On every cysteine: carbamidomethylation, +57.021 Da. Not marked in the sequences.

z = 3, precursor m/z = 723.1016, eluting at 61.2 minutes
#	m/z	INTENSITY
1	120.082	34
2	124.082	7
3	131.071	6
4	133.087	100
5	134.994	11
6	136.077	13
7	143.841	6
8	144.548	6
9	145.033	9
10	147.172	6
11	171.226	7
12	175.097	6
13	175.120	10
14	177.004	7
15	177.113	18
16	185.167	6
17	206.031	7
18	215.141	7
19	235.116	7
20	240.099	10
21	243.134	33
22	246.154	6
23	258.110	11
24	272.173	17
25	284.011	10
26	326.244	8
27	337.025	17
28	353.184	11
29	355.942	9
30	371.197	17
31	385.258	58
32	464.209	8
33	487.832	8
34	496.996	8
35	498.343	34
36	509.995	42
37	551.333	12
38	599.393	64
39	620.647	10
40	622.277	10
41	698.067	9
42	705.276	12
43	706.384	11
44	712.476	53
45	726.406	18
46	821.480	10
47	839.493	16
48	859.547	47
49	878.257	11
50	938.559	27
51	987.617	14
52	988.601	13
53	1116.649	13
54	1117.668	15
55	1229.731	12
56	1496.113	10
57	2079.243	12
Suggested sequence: EQILELLVLEQFLTILPR [confident, 99%]
Modified residues: none; Precursor mass error: +7.6 ppm; Intensity explained: 52%; Bonds covered: 13 of 17
Labelled peaks: y1 175.120 | y2 272.173 | y3 385.258 | y4 498.343 | y5 599.393 | y6 712.476 | y7 859.547 | y9 1116.649 | y10 1229.731 | b2 258.110 | b3 371.197 | b6 726.406 | b7 839.493 | b8 938.559 | b2-H2O 240.099 | b3-H2O 353.184 | b7-H2O 821.480 | LT internal 215.141 | LE internal 243.134 | LLV internal 326.244 | F immonium 120.082

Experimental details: Species of origin: Homo sapiens. Protease: trypsin. Precursors were fragmented using HCD.